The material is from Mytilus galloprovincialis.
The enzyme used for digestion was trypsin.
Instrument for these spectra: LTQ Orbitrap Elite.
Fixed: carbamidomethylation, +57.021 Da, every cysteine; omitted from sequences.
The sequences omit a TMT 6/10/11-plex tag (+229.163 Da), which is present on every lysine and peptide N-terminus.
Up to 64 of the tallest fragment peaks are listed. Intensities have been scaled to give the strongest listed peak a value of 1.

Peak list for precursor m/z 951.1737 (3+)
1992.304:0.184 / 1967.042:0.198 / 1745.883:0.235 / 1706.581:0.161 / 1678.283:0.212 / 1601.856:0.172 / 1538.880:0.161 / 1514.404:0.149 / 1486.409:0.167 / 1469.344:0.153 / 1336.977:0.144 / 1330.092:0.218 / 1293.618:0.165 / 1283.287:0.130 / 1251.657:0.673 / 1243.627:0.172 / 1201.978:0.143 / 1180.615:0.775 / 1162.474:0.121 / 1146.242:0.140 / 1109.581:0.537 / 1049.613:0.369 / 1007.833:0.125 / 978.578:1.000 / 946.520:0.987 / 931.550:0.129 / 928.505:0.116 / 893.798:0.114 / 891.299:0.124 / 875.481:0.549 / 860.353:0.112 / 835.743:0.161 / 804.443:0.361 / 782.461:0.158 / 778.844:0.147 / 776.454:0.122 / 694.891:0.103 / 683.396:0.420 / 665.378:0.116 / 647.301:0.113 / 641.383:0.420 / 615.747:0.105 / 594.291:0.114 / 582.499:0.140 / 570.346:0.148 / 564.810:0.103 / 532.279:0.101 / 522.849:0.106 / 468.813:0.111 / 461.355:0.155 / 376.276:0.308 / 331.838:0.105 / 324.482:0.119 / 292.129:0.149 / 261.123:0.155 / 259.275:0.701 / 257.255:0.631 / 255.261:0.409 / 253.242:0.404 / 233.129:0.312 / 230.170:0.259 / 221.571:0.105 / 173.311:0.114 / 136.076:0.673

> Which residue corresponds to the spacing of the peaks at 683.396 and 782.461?
The gap comes to 99.065. The residue that fits is valine (V), residue mass 99.068.

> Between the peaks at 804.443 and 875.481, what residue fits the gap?
Observed 71.038, residue mass 71.037, matched to alanine (A).

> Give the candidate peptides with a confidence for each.
GPSVAYAAYAAPYYQAPVVGSYK
Assignment confidence: very strong, 99%

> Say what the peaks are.
Y immonium (136.08) | tag ion (230.17) | PY-CO internal (233.13) | PY internal (261.12) | YQ internal (292.13) | y1 (376.28) | b4 (570.35) | b5 (641.38) | y4-H2O (665.38) | y4 (683.40) | a6 (776.45) | y5 (782.46) | b6 (804.44) | b7 (875.48) | b8-H2O (928.51) | b8 (946.52) | y7 (978.58) | y8 (1049.61) | b9 (1109.58) | b10 (1180.62) | b11 (1251.66)

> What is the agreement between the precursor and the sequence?
Taking 951.1739 as the calculated m/z, the error equals -0.2 ppm.

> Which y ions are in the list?
y1, y4, y5, y7 and y8.

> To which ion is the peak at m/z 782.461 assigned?
Peak at m/z 782.461, assigned y5: the last 5 residues (VGSYK), charge 1+.